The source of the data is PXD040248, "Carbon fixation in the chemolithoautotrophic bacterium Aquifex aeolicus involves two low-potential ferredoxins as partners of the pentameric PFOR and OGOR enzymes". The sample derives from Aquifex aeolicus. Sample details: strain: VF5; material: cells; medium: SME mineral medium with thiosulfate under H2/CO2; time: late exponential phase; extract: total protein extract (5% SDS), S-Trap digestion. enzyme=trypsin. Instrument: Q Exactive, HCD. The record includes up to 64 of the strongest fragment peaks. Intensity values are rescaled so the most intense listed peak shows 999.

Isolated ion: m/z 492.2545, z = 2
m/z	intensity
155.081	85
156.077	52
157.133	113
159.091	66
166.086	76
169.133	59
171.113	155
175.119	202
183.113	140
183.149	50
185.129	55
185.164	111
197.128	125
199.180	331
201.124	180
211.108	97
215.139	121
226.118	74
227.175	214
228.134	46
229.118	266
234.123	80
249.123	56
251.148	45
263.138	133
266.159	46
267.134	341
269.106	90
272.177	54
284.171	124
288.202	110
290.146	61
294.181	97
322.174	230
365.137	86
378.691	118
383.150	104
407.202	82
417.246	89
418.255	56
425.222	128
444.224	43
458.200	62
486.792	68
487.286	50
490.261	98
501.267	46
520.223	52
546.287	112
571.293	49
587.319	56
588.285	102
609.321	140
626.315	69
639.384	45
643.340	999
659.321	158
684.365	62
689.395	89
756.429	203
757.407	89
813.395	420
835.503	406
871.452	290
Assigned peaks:
y2+	294.18
y3+	425.22
y4+	588.29
y5+	659.32
y6++	378.69
y7+	813.40
y7++	407.20
b2+	171.11
b3+	228.13
Suggested sequence: GIGPAYMFK
Estimated confidence: very strong, 99%
Calculated monoisotopic mass: 982.4946 Da
Error: -0.2 ppm
Bond coverage: 6 of 8
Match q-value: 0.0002
Measured neutral mass: 982.494 Da